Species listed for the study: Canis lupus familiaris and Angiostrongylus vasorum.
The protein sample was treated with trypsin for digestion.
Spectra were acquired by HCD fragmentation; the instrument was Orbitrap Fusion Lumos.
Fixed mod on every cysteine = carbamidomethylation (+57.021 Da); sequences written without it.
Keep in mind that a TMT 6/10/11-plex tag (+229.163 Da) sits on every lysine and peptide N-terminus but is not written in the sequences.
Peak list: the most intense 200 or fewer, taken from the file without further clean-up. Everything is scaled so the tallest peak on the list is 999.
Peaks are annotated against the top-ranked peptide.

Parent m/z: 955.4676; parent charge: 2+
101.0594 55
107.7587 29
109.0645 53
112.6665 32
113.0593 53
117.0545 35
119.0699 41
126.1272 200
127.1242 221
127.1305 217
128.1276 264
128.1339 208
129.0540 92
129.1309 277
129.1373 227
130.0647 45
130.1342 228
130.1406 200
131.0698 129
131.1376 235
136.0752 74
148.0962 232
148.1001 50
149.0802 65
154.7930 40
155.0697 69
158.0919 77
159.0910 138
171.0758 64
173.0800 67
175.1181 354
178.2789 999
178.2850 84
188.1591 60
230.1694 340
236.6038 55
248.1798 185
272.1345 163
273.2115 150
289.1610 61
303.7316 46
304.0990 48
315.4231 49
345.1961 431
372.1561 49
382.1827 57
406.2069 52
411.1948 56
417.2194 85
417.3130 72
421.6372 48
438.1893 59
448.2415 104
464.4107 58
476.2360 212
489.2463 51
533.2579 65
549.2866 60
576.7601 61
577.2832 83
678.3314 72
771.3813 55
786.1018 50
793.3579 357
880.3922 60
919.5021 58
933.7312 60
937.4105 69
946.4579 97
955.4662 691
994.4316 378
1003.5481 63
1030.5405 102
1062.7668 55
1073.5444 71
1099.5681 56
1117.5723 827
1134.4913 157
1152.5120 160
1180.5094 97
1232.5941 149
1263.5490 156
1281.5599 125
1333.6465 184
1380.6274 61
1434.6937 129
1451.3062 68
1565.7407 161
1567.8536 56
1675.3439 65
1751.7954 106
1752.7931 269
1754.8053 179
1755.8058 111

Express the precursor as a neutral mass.
The calculation (m/z − 1.00728) × 2 returns 1908.921 Da.

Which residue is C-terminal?
Arginine (R)

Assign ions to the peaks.
175.1181 (y1) | 289.1610 (y2) | 417.2194 (y3) | 1030.5405 (y9) | 1117.5723 (y10) | 1232.5941 (y11) | 1333.6465 (y12) | 1434.6937 (y13) | 1565.7407 (y14) | 345.1961 (b1) | 476.2360 (b2) | 577.2832 (b3) | 678.3314 (b4) | 793.3579 (b5) | 880.3922 (b6) | 937.4105 (b7) | 994.4316 (b8) | 1180.5094 (b9) | 1281.5599 (b10) | 1380.6274 (b11) | 158.0919 (y1-17) | 272.1345 (y2-17) | 1099.5681 (y10-18) | 1263.5490 (b10-18) | 448.2415 (a2) | 549.2866 (a3) | 1152.5120 (a9) | 946.4579 (precursor-18(2+)) | 955.4662 (precursor(2+)) | 159.0910 (immonium W) | 230.1694 (tag ion) | 126.1272 (reporter ion) | 127.1242 (reporter ion) | 127.1305 (reporter ion) | 128.1276 (reporter ion) | 128.1339 (reporter ion) | 129.1309 (reporter ion) | 129.1373 (reporter ion) | 130.1342 (reporter ion) | 130.1406 (reporter ion) | 131.1376 (reporter ion)

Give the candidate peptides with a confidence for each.
DMTTDSGGWTVIQNR (confidence 99%)

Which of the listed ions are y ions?
y1, y2, y3, y9, y10, y11, y12, y13 and y14.